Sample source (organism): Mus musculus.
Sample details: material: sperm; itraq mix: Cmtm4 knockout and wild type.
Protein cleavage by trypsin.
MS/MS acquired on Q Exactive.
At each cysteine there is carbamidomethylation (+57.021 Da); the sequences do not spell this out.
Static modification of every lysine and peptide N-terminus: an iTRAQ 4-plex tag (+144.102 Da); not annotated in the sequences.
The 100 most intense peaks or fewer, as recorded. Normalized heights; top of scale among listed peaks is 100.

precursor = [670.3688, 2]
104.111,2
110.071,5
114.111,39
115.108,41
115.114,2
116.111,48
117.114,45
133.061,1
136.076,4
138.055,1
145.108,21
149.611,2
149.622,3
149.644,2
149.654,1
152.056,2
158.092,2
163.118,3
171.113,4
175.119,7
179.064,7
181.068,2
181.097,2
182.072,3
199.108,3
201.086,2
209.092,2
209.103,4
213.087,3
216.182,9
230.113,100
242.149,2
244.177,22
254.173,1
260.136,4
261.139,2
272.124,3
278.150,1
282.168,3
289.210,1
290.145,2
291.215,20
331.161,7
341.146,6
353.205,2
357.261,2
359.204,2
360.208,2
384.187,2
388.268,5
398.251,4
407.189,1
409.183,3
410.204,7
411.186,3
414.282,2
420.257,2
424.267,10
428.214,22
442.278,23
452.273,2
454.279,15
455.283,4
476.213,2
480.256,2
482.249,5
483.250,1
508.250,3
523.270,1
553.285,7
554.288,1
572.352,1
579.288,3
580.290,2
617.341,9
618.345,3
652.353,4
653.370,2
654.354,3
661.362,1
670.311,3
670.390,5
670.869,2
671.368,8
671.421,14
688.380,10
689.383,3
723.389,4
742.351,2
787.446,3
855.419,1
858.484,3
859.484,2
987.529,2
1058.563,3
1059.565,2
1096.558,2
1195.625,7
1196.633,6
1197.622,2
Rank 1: HAEAVAYYK (prob. 99%)
Modified residues: only the fixed ones | Chemical formula: C57[13C]6H94N14[15N]2O16 | Monoisotopic mass: 1338.7176 Da | Intensity explained: 46% | Cleavages seen: 8 of 8 | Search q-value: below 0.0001 | Protein match: Small glutamine-rich tetratricopeptide repeat-containing protein alpha (Sgta, Q8BJU0) | Organism: Mus musculus | Measured neutral mass: 1338.723 Da | Order not fixed by the main ion series: none
Interpreted peaks: y1 at 291.215 | y2 at 454.279 | y3 at 617.341 | y4 at 688.380 | y5 at 787.446 | y6 at 858.484 | y7 at 987.529 | y8 at 1058.563 | b1 at 282.168 | b2 at 353.205 | b3 at 482.249 | b4 at 553.285 | b5 at 652.353 | b6 at 723.389 | a1 at 254.173 | precursor-H2O²⁺ at 661.362 | int AVA at 242.149 | int AEA at 272.124 | immonium H at 110.071 | immonium Y at 136.076 | cleaved tag at 145.108 | reporter ion at 114.111 | reporter ion at 115.108 | reporter ion at 115.114 | reporter ion at 116.111 | reporter ion at 117.114 | y2+i at 455.283 | b3+i at 483.250 | b4+i at 554.288 | y3+i at 618.345 | y4+i at 689.383 | y6+i at 859.484 | y8+i at 1059.565